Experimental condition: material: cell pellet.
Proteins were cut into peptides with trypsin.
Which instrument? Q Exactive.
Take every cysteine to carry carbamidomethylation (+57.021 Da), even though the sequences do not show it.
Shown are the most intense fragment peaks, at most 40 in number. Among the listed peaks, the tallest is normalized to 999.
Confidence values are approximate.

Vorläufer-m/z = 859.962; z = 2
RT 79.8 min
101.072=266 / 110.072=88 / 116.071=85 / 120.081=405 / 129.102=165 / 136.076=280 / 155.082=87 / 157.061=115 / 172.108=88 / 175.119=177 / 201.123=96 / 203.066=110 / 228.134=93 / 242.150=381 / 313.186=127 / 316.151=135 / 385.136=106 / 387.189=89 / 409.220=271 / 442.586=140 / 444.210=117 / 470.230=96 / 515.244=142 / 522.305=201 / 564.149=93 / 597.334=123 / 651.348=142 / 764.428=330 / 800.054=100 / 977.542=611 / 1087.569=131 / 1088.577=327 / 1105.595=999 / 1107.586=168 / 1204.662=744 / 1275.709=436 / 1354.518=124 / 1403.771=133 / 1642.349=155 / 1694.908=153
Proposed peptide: SDIQAVQNVLEIFSR
Certainty: firm, 99%
Next best: none
Mods: none
Explained intensity: 71%
Bonds covered: 11 of 14
Neutral mass: 1717.909 Da
Order not shown by the fragments: S1-D2, N8-V9, F13-S14
Interpreted peaks:
* 1105.595 = y9
* 1204.662 = y10
* 977.542 = y8
* 1275.709 = y11
* 120.081 = F immonium
* 242.150 = int. IQ
* 764.428 = y6
* 1088.577 = y9-17
* 409.220 = y3
* 101.072 = Q immonium
* 522.305 = y4
* 175.119 = y1
* 651.348 = y5
* 515.244 = b5
* 316.151 = b3
* 1403.771 = y12
* 313.186 = int. IQA
* 444.210 = b4
* 203.066 = b2
* 228.134 = int. VQ